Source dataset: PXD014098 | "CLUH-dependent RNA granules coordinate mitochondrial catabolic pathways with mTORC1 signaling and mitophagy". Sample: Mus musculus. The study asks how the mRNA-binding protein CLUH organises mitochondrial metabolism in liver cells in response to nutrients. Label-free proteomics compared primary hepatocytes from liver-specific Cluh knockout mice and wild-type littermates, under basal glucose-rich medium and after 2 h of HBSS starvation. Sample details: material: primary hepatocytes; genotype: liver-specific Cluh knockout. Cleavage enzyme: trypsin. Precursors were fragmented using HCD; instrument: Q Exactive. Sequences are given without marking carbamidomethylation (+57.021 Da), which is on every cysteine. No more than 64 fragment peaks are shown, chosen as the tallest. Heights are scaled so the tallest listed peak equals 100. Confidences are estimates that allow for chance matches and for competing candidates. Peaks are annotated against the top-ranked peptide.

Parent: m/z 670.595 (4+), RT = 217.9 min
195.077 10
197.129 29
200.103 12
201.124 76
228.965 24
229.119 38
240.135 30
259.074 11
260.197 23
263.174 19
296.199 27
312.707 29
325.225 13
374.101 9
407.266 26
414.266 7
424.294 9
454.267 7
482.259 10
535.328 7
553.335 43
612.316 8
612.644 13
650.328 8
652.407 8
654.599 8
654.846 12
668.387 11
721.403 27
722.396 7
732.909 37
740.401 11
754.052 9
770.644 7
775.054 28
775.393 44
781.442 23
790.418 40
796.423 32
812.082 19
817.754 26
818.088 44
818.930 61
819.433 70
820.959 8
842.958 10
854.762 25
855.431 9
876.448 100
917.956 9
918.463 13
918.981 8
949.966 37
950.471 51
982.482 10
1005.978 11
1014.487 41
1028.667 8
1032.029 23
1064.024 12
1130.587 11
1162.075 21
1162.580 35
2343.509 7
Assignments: y2 at 260.20, y3 at 407.27, y4 at 535.33, y5 at 721.40, y10(2+) at 668.39, y11(2+) at 732.91, y12(2+) at 790.42, y13(2+) at 818.93, y14(2+) at 876.45, y15(2+) at 949.97, y16(2+) at 1014.49, y17(2+) at 1064.02, y19(2+) at 1162.08, y19(3+) at 775.05, y20(3+) at 817.75, b2 at 229.12, b4 at 454.27, b5 at 553.34, b6 at 652.41, b7 at 781.44, y16-CH4SO(2+) at 982.48, y16-NH3(2+) at 1005.98, a2 at 201.12, precursor-CH4SO(4+) at 654.60, PV internal at 197.13, PVV internal at 296.20, KPV internal at 325.23, KPVV internal at 424.29, precursor-CH4SO(4+) iso1 at 654.85, y19(3+) iso1 at 775.39, y20(3+) iso1 at 818.09, y13(2+) iso1 at 819.43, y15(2+) iso1 at 950.47, y19(2+) iso1 at 1162.58
ID: VEKPVVEM[+15.9949]DGDEMTRIIWQFIK
P(correct): 99%
Modified residues: oxidation on M8 | Formula: C120H191N29O36S2 | Calculated mass: 2678.3448 Da | Share of listed intensity explained: 72% | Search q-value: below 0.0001 | Protein match: Isocitrate dehydrogenase [NADP], mitochondrial (Idh2, P54071) | Observed mass: 2678.351 Da